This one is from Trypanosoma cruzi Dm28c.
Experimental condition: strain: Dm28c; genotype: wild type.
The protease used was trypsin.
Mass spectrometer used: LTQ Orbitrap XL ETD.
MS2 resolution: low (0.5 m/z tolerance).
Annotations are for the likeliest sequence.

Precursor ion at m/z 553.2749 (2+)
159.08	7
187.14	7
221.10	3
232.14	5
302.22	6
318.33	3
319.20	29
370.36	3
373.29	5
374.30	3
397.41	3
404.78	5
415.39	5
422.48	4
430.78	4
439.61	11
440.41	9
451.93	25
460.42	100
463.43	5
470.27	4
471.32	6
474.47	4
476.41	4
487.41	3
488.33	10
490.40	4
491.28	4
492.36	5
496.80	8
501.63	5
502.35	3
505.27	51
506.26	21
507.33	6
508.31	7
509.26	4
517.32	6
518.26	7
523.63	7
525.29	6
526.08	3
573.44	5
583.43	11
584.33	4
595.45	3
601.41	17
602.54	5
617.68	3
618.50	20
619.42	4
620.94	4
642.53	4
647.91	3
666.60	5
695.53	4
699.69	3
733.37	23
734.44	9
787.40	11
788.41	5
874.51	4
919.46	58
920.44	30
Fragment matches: 232.14 is y2 +GR, 319.20 is y3 +S, 505.27 is y4 +W, 618.50 is y5 +L, 733.37 is y6 +D, 919.46 is y7 +W, 460.42 is y7 2+, 187.14 is b2 +SV, 373.29 is b3 +W, 488.33 is b4 +D, 601.41 is b5 +L, 787.40 is b6 +W, 874.51 is b7 +S, 302.22 is y3-NH3, 470.27 is b4-H2O, 583.43 is b5-H2O, 506.26 is y4 iso1, 584.33 is b5-H2O iso1, 602.54 is b5 iso1, 619.42 is y5 iso1, 734.44 is y6 iso1, 788.41 is b6 iso1, 920.44 is y7 iso1
Potential peptides:
1) SVWDLWSGR, confident
Theoretical neutral mass: 1104.5352 Da | Precursor mass error: +0.0 ppm | Cleavages seen: 6 of 8 | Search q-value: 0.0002 | Species: Trypanosoma cruzi | Neutral mass: 1104.535 Da